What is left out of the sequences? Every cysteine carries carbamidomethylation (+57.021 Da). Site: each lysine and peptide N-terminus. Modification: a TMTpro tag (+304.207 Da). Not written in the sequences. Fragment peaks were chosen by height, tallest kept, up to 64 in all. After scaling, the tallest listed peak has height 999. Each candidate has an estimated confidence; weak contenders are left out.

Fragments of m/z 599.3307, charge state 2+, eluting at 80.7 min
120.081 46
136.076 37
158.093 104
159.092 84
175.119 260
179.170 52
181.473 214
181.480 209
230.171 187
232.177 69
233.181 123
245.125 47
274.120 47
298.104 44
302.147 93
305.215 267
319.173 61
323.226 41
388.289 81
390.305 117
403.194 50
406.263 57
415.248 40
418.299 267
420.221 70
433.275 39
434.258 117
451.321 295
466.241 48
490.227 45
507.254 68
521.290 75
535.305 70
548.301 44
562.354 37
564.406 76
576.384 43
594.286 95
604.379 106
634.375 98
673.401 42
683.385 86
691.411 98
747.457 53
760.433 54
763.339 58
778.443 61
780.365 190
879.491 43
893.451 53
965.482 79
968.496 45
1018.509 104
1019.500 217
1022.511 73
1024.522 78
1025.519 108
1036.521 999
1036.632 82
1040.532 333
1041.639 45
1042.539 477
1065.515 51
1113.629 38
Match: LWSSTGSR, probability 0.99
Calculated monoisotopic mass: 1196.6474 Da; Mass error: -0.5 ppm; Explained intensity: 31%; Organism: Mus musculus
Labelled peaks: {"y1": 175.119, "y3": 319.173, "y4": 420.221, "y5": 507.254, "y6": 594.286, "y7": 780.365, "b1": 418.299, "b2": 604.379, "b3": 691.411, "b4": 778.443, "b5": 879.491, "y1-NH3": 158.093, "y2-NH3": 245.125, "y3-NH3": 302.147, "y4-NH3": 403.194, "y5-NH3": 490.227, "y7-NH3": 763.339, "b3-H2O": 673.401, "b4-H2O": 760.433, "a1": 390.305, "a2": 576.384, "imm W": 159.092, "whole tag": 305.215}

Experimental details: Species listed for the study: Homo sapiens and Mus musculus. Sample conditions: run type: fraction series; material: hippocampus; tmt channels: wild type and Crbn knockout mice (4 each); fraction: 4. The peptides result from digestion with trypsin. Spectra were acquired by HCD fragmentation; the instrument was Orbitrap Eclipse.